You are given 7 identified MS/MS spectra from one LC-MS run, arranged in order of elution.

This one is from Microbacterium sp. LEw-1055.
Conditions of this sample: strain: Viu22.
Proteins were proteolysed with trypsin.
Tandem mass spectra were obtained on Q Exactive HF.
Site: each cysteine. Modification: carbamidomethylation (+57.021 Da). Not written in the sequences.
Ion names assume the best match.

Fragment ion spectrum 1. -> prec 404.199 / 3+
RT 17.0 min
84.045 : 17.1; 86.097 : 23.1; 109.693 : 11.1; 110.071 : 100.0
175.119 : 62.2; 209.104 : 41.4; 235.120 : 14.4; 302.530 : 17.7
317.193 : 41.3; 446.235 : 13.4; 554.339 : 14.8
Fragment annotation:
- y1 +R, 175.119
- y3 +AA, 317.193
- y4 +E, 446.235
- b2 +AH, 209.104
- imm E-H2O, 84.045
- imm L/I, 86.097
- imm H, 110.071
Plausible peptides: {"AHEGLADAEAAR": 0.90}

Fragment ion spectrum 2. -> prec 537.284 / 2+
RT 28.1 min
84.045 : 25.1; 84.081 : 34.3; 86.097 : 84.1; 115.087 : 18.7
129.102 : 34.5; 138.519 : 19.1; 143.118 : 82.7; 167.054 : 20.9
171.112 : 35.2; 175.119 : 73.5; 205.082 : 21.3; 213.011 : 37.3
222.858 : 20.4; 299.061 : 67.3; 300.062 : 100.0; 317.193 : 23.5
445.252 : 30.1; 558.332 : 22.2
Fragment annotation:
- y1 +R, 175.119
- y3 +AA, 317.193
- y4 +Q, 445.252
- y5 +L, 558.332
- b2 +VA, 171.112
- a2, 143.118
- imm E-H2O, 84.045
- imm L/I, 86.097
Plausible peptides: {"VATDELQAAR": 0.99}

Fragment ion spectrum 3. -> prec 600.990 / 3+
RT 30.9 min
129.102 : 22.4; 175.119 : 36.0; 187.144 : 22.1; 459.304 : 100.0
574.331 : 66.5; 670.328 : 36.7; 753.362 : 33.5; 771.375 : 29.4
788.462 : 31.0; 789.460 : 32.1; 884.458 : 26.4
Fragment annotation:
- y1 +R, 175.119
- y4 +GKV, 459.304
- y5 +D, 574.331
- y7 +TL, 788.462
- b6, 670.328
- b7 +T, 771.375
- b8 +L, 884.458
- b7-H2O, 753.362
Plausible peptides: {"RAQQGETLETLDGKVR": 0.90}

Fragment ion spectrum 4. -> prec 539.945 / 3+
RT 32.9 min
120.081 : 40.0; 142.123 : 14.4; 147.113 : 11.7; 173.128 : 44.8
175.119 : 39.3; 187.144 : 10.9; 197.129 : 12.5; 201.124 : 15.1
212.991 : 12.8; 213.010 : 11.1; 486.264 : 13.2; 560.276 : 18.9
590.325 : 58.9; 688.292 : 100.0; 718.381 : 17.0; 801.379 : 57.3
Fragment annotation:
- y1 +R, 175.119
- y5, 590.325
- y6 +Q, 718.381
- b6, 688.292
- b7 +L, 801.379
- y4-NH3, 486.264
- SL-CO internal, 173.128
- SL internal, 201.124
Plausible peptides: {"AEDRTDLVQSQSLR": 0.90}

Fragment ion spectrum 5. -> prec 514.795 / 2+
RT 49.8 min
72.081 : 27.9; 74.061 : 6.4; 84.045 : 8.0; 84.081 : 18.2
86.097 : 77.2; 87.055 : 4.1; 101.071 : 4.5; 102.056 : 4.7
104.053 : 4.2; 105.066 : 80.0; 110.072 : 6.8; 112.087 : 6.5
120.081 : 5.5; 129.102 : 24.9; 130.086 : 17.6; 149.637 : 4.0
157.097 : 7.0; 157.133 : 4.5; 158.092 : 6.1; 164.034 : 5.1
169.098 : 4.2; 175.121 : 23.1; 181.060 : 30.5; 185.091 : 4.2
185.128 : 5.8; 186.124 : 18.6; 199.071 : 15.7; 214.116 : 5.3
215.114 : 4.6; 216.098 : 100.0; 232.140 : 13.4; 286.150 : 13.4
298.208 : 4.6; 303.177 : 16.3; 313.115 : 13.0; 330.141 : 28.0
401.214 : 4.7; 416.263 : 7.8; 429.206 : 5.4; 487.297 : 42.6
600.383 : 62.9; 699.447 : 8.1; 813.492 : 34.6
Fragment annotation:
- y1 +R, 175.121
- y2 +G, 232.140
- y3 +A, 303.177
- y4 +L, 416.263
- y5 +A, 487.297
- y6 +L, 600.383
- y7 +V, 699.447
- y8 +N, 813.492
- b2 +SQ, 216.098
- b3 +N, 330.141
- b4 +V, 429.206
- y1-NH3, 158.092
- y2-NH3, 215.114
- y3-NH3, 286.150
- b2-NH3, 199.071
- b3-NH3, 313.115
- a4, 401.214
- LA-CO internal, 157.133
- LA internal, 185.128
- NV-CO internal, 186.124
- NV internal, 214.116
- imm V, 72.081
- imm Q-NH3, 84.045
- imm L/I, 86.097
- imm N, 87.055
- imm Q, 101.071
- imm R-NH3, 112.087
Plausible peptides: {"SQNVLALAGR": 0.99}

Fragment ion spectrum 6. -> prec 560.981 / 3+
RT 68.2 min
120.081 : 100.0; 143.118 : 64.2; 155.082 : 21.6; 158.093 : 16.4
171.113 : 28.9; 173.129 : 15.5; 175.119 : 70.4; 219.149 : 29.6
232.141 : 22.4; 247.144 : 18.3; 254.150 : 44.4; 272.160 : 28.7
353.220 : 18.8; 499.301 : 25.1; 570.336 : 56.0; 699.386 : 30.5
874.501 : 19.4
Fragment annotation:
- y1 +R, 175.119
- y5, 499.301
- y6 +A, 570.336
- b2 +GI, 171.113
- b3 +T, 272.160
- y1-NH3, 158.093
- b3-H2O, 254.150
- b4-H2O, 353.220
- a2, 143.118
- PG internal, 155.082
Plausible peptides: {"GITVVPGSGTLEAGPAVR": 0.90}

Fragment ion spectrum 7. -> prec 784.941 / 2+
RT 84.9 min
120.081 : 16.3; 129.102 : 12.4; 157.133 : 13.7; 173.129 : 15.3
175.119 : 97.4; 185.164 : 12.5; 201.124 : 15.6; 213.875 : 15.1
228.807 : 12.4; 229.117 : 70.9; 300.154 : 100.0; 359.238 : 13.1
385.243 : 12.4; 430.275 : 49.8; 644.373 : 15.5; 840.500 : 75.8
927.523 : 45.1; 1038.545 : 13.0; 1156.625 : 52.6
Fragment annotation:
- y1 +R, 175.119
- y3 +LA, 359.238
- y4 +A, 430.275
- y6 +VD, 644.373
- y8 +PV, 840.500
- y9 +S, 927.523
- y11 +TQ, 1156.625
- b2 +LD, 229.117
- b3 +A, 300.154
- y10-NH3, 1038.545
- a2, 201.124
Plausible peptides: {"LDALTQSPVVDALAR": 0.90}